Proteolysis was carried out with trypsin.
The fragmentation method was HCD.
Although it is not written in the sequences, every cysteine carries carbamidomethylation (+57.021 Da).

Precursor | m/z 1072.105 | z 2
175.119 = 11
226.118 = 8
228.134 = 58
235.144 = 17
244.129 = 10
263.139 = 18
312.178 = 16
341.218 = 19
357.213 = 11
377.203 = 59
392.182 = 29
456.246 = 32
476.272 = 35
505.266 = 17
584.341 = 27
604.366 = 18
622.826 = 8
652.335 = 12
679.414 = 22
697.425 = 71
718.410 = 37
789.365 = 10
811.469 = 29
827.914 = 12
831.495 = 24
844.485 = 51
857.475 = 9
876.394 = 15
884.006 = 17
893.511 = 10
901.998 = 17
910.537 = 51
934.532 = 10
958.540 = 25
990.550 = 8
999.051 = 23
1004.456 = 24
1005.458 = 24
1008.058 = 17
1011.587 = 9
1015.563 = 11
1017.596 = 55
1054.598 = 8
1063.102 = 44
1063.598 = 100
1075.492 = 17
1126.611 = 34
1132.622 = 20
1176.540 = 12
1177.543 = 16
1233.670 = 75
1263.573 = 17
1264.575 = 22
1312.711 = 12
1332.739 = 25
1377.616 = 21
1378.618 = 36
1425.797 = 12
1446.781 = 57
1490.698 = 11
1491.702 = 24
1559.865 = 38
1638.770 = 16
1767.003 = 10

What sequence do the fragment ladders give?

A precursor at m/z 1072.105 with charge 2+ means a neutral mass of 2142.195 Da.

The y series goes from the C-terminus, and its starting value is water plus a proton (19.018):
y ion 377.203: +358.185 = residues not identified by this step
y ion 476.272: +99.069 = V
y ion 604.366: +128.094 = K
y ion 718.410: +114.044 = N
y ion 831.495: +113.085 = L/I
y ion 1017.596: +186.101 = a gap consistent with S + V
y ion 1132.622: +115.026 = D
y ion 1233.670: +101.048 = T
y ion 1332.739: +99.069 = V
y ion 1446.781: +114.042 = N
y ion 1559.865: +113.084 = L/I
From the last y ion to the whole peptide (MH+): 583.34 = residues not identified by this step

b ladder, read from the N-terminal end, beginning with a proton (1.007):
b2 228.134: +227.127 = a gap consistent with A + R, or L/I + N, or Q + V
b3 341.218: +113.084 = L/I
b4 456.246: +115.028 = D
b5 584.341: +128.095 = K
b6 697.425: +113.084 = L/I
b7 811.469: +114.044 = N
b8 910.537: +99.068 = V
b9 1011.587: +101.050 = T
b10 1126.611: +115.024 = D
b12 1312.711: +186.100 = a gap consistent with S + V
b13 1425.797: +113.086 = L/I
b ion 1767.003: +341.206 = residues not identified by this step
From the final b ion to the full peptide (MH+, water subtracted): 358.19 = residues not identified by this step

The steps fix (227.127 Da)LDKLNVTD(186.100 Da)LNKV(358.185 Da), where a mass stands for residues that they leave open. L is written for L/I.

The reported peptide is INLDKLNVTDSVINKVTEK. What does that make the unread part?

227.127 = IN (calculated 227.127)
186.100 = SV (calculated 186.100)
358.185 = TEK (calculated 358.185)
Peptide mass: 2142.190 Da (calculated).

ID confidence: high
Labelled peaks: 228.134 = b2 | 244.129 = int DK | 341.218 = b3 | 357.213 = int LDK | 377.203 = y3 | 456.246 = b4 | 476.272 = y4 | 584.341 = b5 | 604.366 = y5 | 679.414 = b6-H2O | 697.425 = b6 | 718.410 = y6 | 811.469 = b7 | 831.495 = y7 | 844.485 = y15 2+ | 884.006 = b16 2+ | 893.511 = b8-NH3 | 901.998 = y16 2+ | 910.537 = b8 | 934.532 = b17 2+ | 958.540 = y17 2+ | 999.051 = b18 2+ | 1011.587 = b9 | 1015.563 = y18 2+ | 1017.596 = y9 | 1063.102 = parent-H2O 2+ | 1063.598 = parent-NH3 2+ | 1126.611 = b10 | 1132.622 = y10 | 1233.670 = y11 | 1312.711 = b12 | 1332.739 = y12 | 1425.797 = b13 | 1446.781 = y13 | 1559.865 = y14 | 1767.003 = b16